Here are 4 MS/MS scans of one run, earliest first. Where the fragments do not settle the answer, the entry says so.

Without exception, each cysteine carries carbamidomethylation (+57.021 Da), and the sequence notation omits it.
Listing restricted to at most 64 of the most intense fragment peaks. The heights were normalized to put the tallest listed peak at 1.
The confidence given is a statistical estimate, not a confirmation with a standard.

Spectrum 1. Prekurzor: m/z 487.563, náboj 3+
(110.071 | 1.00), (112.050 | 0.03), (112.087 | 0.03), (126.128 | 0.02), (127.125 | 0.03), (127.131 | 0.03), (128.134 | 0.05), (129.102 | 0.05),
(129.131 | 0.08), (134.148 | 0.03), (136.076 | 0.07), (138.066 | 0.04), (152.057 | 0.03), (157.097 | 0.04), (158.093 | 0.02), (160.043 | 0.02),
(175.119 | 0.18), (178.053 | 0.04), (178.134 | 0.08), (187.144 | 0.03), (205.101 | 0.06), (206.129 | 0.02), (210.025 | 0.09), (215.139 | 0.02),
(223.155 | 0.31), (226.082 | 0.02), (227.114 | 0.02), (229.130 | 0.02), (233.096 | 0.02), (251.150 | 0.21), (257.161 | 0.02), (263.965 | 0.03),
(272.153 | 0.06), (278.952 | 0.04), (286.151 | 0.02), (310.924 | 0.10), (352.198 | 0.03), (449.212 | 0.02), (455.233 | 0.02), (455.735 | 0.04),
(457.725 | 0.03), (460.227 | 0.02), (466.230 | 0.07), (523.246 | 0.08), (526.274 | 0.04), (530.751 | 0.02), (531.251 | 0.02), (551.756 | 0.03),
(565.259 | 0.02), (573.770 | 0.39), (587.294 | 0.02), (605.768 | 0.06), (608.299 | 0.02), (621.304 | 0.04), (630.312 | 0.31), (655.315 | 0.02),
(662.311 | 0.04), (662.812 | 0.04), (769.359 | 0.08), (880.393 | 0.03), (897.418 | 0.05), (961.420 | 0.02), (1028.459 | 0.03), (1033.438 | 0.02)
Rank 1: HLTMQNEM(ox)RER
Confidence: 70%
Not ruled out: HLTM(ox)QNEMRER, 20%
Precursor neutral mass: 1459.667 Da
Ion assignments for the first candidate:
(110.071 | 1.00) <imm. H>, (112.050 | 0.03) <?>, (112.087 | 0.03) <imm. R-NH3>, (126.128 | 0.02) <?>, (127.125 | 0.03) <?>, (127.131 | 0.03) <?>, (128.134 | 0.05) <?>, (129.102 | 0.05) <?>,
(129.131 | 0.08) <?>, (134.148 | 0.03) <?>, (136.076 | 0.07) <?>, (138.066 | 0.04) <?>, (152.057 | 0.03) <?>, (157.097 | 0.04) <?>, (158.093 | 0.02) <y1-NH3>, (160.043 | 0.02) <?>,
(175.119 | 0.18) <y1>, (178.053 | 0.04) <?>, (178.134 | 0.08) <?>, (187.144 | 0.03) <internal LT-CO>, (205.101 | 0.06) <internal TM-CO>, (206.129 | 0.02) <?>, (210.025 | 0.09) <?>, (215.139 | 0.02) <internal LT>,
(223.155 | 0.31) <a2>, (226.082 | 0.02) <?>, (227.114 | 0.02) <?>, (229.130 | 0.02) <?>, (233.096 | 0.02) <internal TM>, (251.150 | 0.21) <b2>, (257.161 | 0.02) <?>, (263.965 | 0.03) <?>,
(272.153 | 0.06) <?>, (278.952 | 0.04) <?>, (286.151 | 0.02) <y2-H2O>, (310.924 | 0.10) <?>, (352.198 | 0.03) <b3>, (449.212 | 0.02) <?>, (455.233 | 0.02) <?>, (455.735 | 0.04) <?>,
(457.725 | 0.03) <?>, (460.227 | 0.02) <?>, (466.230 | 0.07) <precursor-CH4SO³⁺>, (523.246 | 0.08) <?>, (526.274 | 0.04) <?>, (530.751 | 0.02) <?>, (531.251 | 0.02) <?>, (551.756 | 0.03) <?>,
(565.259 | 0.02) <?>, (573.770 | 0.39) <y9-CH4SO²⁺>, (587.294 | 0.02) <?>, (605.768 | 0.06) <y9²⁺>, (608.299 | 0.02) <?>, (621.304 | 0.04) <?>, (630.312 | 0.31) <y10-CH4SO²⁺>, (655.315 | 0.02) <?>,
(662.311 | 0.04) <y10²⁺>, (662.812 | 0.04) <y10²⁺ isotope>, (769.359 | 0.08) <?>, (880.393 | 0.03) <?>, (897.418 | 0.05) <?>, (961.420 | 0.02) <y7-NH3>, (1028.459 | 0.03) <?>, (1033.438 | 0.02) <?>

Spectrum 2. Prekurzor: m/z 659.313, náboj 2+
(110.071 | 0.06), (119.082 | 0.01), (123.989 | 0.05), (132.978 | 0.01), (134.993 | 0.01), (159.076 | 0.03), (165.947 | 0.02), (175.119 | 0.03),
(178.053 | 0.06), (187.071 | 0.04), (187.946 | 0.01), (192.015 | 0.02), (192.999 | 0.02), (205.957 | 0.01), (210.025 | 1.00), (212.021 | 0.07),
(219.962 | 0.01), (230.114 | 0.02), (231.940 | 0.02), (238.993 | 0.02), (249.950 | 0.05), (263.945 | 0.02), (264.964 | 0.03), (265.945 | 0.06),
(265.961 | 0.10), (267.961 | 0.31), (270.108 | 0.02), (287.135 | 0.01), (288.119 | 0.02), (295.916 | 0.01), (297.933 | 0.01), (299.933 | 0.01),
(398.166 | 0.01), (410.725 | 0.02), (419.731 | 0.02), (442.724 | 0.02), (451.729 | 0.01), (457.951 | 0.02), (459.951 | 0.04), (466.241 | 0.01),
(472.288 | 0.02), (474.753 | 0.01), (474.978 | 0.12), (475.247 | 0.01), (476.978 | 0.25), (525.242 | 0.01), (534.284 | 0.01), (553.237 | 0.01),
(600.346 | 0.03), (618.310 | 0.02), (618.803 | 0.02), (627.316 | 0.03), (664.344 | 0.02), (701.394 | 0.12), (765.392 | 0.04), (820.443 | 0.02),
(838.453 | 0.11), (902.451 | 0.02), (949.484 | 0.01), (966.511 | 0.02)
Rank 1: DATQHTQTLM(ox)R
Confidence: 90%
Backbone bonds with an ion: 6 of 10
Precursor neutral mass: 1316.611 Da
Ion assignments:
(110.071 | 0.06) <imm. H>, (119.082 | 0.01) <?>, (123.989 | 0.05) <?>, (132.978 | 0.01) <?>, (134.993 | 0.01) <?>, (159.076 | 0.03) <a2>, (165.947 | 0.02) <?>, (175.119 | 0.03) <y1>,
(178.053 | 0.06) <?>, (187.071 | 0.04) <b2>, (187.946 | 0.01) <?>, (192.015 | 0.02) <?>, (192.999 | 0.02) <?>, (205.957 | 0.01) <?>, (210.025 | 1.00) <?>, (212.021 | 0.07) <?>,
(219.962 | 0.01) <?>, (230.114 | 0.02) <?>, (231.940 | 0.02) <?>, (238.993 | 0.02) <?>, (249.950 | 0.05) <?>, (263.945 | 0.02) <?>, (264.964 | 0.03) <?>, (265.945 | 0.06) <?>,
(265.961 | 0.10) <?>, (267.961 | 0.31) <?>, (270.108 | 0.02) <b3-H2O>, (287.135 | 0.01) <?>, (288.119 | 0.02) <b3>, (295.916 | 0.01) <?>, (297.933 | 0.01) <?>, (299.933 | 0.01) <?>,
(398.166 | 0.01) <b4-H2O>, (410.725 | 0.02) <?>, (419.731 | 0.02) <y7-CH4SO²⁺>, (442.724 | 0.02) <y7-H2O²⁺>, (451.729 | 0.01) <y7²⁺>, (457.951 | 0.02) <?>, (459.951 | 0.04) <?>, (466.241 | 0.01) <?>,
(472.288 | 0.02) <y4-CH4SO>, (474.753 | 0.01) <?>, (474.978 | 0.12) <?>, (475.247 | 0.01) <?>, (476.978 | 0.25) <?>, (525.242 | 0.01) <a5>, (534.284 | 0.01) <?>, (553.237 | 0.01) <b5>,
(600.346 | 0.03) <y5-CH4SO>, (618.310 | 0.02) <?>, (618.803 | 0.02) <?>, (627.316 | 0.03) <precursor-CH4SO²⁺>, (664.344 | 0.02) <y5>, (701.394 | 0.12) <y6-CH4SO>, (765.392 | 0.04) <y6>, (820.443 | 0.02) <?>,
(838.453 | 0.11) <y7-CH4SO>, (902.451 | 0.02) <y7>, (949.484 | 0.01) <?>, (966.511 | 0.02) <y8-CH4SO>

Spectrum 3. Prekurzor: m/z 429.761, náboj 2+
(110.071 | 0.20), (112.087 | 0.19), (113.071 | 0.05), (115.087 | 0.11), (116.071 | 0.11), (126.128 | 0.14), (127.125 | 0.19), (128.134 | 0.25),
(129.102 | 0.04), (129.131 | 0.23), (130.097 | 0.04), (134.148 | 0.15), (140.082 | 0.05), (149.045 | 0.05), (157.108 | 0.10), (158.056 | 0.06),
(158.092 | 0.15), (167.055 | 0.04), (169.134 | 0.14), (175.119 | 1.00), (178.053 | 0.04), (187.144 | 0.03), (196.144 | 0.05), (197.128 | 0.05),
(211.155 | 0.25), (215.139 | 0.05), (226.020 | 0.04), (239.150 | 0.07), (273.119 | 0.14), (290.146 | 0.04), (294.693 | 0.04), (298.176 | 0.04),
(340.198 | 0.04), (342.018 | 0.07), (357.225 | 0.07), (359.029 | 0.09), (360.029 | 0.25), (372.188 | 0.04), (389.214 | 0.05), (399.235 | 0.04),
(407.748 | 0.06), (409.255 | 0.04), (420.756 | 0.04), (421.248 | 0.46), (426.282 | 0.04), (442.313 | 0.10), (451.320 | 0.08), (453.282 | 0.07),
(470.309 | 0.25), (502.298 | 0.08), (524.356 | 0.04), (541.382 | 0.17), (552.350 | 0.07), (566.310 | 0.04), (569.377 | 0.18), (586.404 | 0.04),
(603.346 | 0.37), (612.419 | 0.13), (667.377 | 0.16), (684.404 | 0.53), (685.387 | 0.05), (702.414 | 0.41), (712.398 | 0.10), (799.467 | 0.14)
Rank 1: RVTLVDR
Confidence: 99%
Backbone bonds with an ion: 6 of 6
Precursor neutral mass: 857.507 Da
Ion assignments:
(110.071 | 0.20) <?>, (112.087 | 0.19) <imm. R-NH3>, (113.071 | 0.05) <?>, (115.087 | 0.11) <?>, (116.071 | 0.11) <?>, (126.128 | 0.14) <?>, (127.125 | 0.19) <?>, (128.134 | 0.25) <?>,
(129.102 | 0.04) <?>, (129.131 | 0.23) <?>, (130.097 | 0.04) <?>, (134.148 | 0.15) <?>, (140.082 | 0.05) <?>, (149.045 | 0.05) <?>, (157.108 | 0.10) <y1-H2O>, (158.056 | 0.06) <?>,
(158.092 | 0.15) <y1-NH3>, (167.055 | 0.04) <?>, (169.134 | 0.14) <?>, (175.119 | 1.00) <y1>, (178.053 | 0.04) <?>, (187.144 | 0.03) <internal TL-CO>, (196.144 | 0.05) <?>, (197.128 | 0.05) <internal TL-H2O>,
(211.155 | 0.25) <?>, (215.139 | 0.05) <internal TL>, (226.020 | 0.04) <?>, (239.150 | 0.07) <b2-NH3>, (273.119 | 0.14) <y2-NH3>, (290.146 | 0.04) <y2>, (294.693 | 0.04) <?>, (298.176 | 0.04) <?>,
(340.198 | 0.04) <b3-NH3>, (342.018 | 0.07) <?>, (357.225 | 0.07) <b3>, (359.029 | 0.09) <?>, (360.029 | 0.25) <?>, (372.188 | 0.04) <y3-NH3>, (389.214 | 0.05) <y3>, (399.235 | 0.04) <?>,
(407.748 | 0.06) <?>, (409.255 | 0.04) <?>, (420.756 | 0.04) <precursor-H2O²⁺>, (421.248 | 0.46) <precursor-NH3²⁺>, (426.282 | 0.04) <?>, (442.313 | 0.10) <a4>, (451.320 | 0.08) <?>, (453.282 | 0.07) <b4-NH3>,
(470.309 | 0.25) <b4>, (502.298 | 0.08) <y4>, (524.356 | 0.04) <?>, (541.382 | 0.17) <a5>, (552.350 | 0.07) <b5-NH3>, (566.310 | 0.04) <?>, (569.377 | 0.18) <b5>, (586.404 | 0.04) <?>,
(603.346 | 0.37) <y5>, (612.419 | 0.13) <?>, (667.377 | 0.16) <b6-NH3>, (684.404 | 0.53) <b6>, (685.387 | 0.05) <y6-NH3>, (702.414 | 0.41) <y6>, (712.398 | 0.10) <?>, (799.467 | 0.14) <?>

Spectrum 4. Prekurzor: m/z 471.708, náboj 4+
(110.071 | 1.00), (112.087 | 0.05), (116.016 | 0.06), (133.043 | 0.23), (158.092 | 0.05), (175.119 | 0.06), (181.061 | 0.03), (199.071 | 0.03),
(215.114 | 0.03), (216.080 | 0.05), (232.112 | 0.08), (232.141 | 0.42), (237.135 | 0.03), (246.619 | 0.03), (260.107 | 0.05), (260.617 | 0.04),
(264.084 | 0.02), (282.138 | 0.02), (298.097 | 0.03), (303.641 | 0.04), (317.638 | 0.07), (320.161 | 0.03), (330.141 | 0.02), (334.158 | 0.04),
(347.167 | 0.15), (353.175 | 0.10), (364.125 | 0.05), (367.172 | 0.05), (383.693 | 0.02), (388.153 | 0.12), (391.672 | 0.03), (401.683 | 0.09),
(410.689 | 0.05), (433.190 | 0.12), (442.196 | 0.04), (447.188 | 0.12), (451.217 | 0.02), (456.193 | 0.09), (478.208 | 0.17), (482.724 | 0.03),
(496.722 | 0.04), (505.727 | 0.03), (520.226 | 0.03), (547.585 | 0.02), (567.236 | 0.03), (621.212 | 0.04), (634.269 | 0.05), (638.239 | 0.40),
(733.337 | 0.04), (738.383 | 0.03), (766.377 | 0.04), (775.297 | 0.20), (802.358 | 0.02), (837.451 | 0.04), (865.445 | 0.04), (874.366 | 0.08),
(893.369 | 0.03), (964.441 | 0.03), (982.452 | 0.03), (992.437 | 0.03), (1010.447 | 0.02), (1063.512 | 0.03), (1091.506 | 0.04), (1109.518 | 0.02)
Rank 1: EDHRNVCVVHCMDGR
Confidence: 99%
Backbone bonds with an ion: 10 of 14
Precursor neutral mass: 1882.803 Da
Ion assignments:
(110.071 | 1.00) <imm. H>, (112.087 | 0.05) <imm. R-NH3>, (116.016 | 0.06) <?>, (133.043 | 0.23) <imm. C(cam)>, (158.092 | 0.05) <y1-NH3>, (175.119 | 0.06) <y1>, (181.061 | 0.03) <?>, (199.071 | 0.03) <?>,
(215.114 | 0.03) <y2-NH3>, (216.080 | 0.05) <?>, (232.112 | 0.08) <internal VC-CO>, (232.141 | 0.42) <y2>, (237.135 | 0.03) <internal VH>, (246.619 | 0.03) <?>, (260.107 | 0.05) <internal VC>, (260.617 | 0.04) <b4-H2O²⁺>,
(264.084 | 0.02) <?>, (282.138 | 0.02) <?>, (298.097 | 0.03) <internal HC>, (303.641 | 0.04) <?>, (317.638 | 0.07) <b5-H2O²⁺>, (320.161 | 0.03) <?>, (330.141 | 0.02) <y3-NH3>, (334.158 | 0.04) <?>,
(347.167 | 0.15) <y3>, (353.175 | 0.10) <?>, (364.125 | 0.05) <b3-H2O>, (367.172 | 0.05) <b6-H2O²⁺>, (383.693 | 0.02) <?>, (388.153 | 0.12) <y6²⁺>, (391.672 | 0.03) <?>, (401.683 | 0.09) <?>,
(410.689 | 0.05) <y13⁴⁺>, (433.190 | 0.12) <?>, (442.196 | 0.04) <?>, (447.188 | 0.12) <b7-H2O²⁺>, (451.217 | 0.02) <?>, (456.193 | 0.09) <b7²⁺>, (478.208 | 0.17) <y4>, (482.724 | 0.03) <?>,
(496.722 | 0.04) <b8-H2O²⁺>, (505.727 | 0.03) <b8²⁺>, (520.226 | 0.03) <b4-H2O>, (547.585 | 0.02) <?>, (567.236 | 0.03) <y9²⁺>, (621.212 | 0.04) <y5-NH3>, (634.269 | 0.05) <b5-H2O>, (638.239 | 0.40) <y5>,
(733.337 | 0.04) <b6-H2O>, (738.383 | 0.03) <?>, (766.377 | 0.04) <?>, (775.297 | 0.20) <y6>, (802.358 | 0.02) <?>, (837.451 | 0.04) <?>, (865.445 | 0.04) <?>, (874.366 | 0.08) <y7>,
(893.369 | 0.03) <b7-H2O>, (964.441 | 0.03) <?>, (982.452 | 0.03) <a8>, (992.437 | 0.03) <b8-H2O>, (1010.447 | 0.02) <b8>, (1063.512 | 0.03) <?>, (1091.506 | 0.04) <b9-H2O>, (1109.518 | 0.02) <b9>

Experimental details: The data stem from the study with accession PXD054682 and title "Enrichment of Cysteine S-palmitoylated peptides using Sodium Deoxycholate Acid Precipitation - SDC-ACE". The study's record names Acyrthosiphon pisum and Mus musculus. Carbonate membrane enrichment, NEM blocking of free cysteines, Lys-C/trypsin digestion, TMTpro labelling, SDC acid precipitation, DTT de-palmitoylation and iodoacetamide alkylation, high-pH RP fractionation into 20 fractions; nanoLC C18, Orbitrap Exploris 480, HCD. Conditions of this sample: material: tissue membrane protein fraction (pooled TMT mix of six tissues); tmt channels: kidney, heart, brain, liver, brown adipose tissue, white adipose tissue (2 replicates each), tissue mixture; extract: SDC-ACE enriched de-palmitoylated peptides; method: TMTpro labelling, high pH RP fractionation, Orbitrap Exploris 480, HCD; fraction: high pH fraction 02. For digestion, trypsin was used. Fragmentation = HCD.